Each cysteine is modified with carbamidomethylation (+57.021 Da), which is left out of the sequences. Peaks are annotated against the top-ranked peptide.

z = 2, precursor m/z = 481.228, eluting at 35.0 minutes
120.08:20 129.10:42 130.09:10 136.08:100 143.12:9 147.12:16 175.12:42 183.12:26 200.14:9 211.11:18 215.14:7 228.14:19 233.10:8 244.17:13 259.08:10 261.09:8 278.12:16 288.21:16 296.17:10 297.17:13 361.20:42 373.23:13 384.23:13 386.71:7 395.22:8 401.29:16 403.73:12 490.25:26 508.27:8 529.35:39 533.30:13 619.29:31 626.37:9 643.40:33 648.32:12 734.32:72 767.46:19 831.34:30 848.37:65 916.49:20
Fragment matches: y1 +R (175.12) | y2 +W (361.20) | y3 +E (490.25) | y4 +E (619.29) | y5 +D (734.32) | y6 +N (848.37) | b2 +LN (228.14) | y6-NH3 (831.34) | b2-NH3 (211.11) | a2 (200.14)
Rank 1: LNDEEWR
How sure: near certain
Explained intensity: 39%; Backbone bonds with an ion: 6 of 6; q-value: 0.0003; Protein match: Replicative DNA helicase (dnaC, A0A1D2LGJ3); Position in protein: 266-272; Residues whose order the peaks leave open: none

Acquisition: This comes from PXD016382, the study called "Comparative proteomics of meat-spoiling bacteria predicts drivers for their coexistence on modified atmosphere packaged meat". The protein sample was treated with trypsin for digestion. Acquisition: HCD on Q Exactive HF-X.